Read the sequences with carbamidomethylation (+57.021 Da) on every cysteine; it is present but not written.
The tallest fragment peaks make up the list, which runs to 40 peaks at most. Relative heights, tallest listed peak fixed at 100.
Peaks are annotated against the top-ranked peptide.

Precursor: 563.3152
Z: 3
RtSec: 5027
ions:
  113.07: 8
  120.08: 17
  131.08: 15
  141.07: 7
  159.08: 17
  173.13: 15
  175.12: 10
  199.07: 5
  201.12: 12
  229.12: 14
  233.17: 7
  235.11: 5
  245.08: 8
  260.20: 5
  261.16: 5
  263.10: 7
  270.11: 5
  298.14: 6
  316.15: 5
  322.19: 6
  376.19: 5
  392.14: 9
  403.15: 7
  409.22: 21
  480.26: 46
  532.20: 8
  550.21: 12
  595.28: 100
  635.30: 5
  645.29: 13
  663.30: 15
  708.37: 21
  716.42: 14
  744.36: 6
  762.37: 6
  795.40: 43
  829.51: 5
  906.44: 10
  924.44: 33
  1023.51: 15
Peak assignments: 260.20: y2 +LK, 716.42: y6, 829.51: y7 +L, 261.16: b2 +IF, 233.17: a2, 120.08: immonium F
Candidate peptides:
  IFQNLN(deam)GALDEVILK - 55%
  IFQN(deam)LNGALDEVILK - 10%
  other - 35%
Precursor neutral mass: 1686.924 Da

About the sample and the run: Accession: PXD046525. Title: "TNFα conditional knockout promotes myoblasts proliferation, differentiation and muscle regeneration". Sample origin: Mus musculus. Digestion of the proteins employed trypsin. Instrument: Orbitrap Exploris 480; fragmentation: HCD.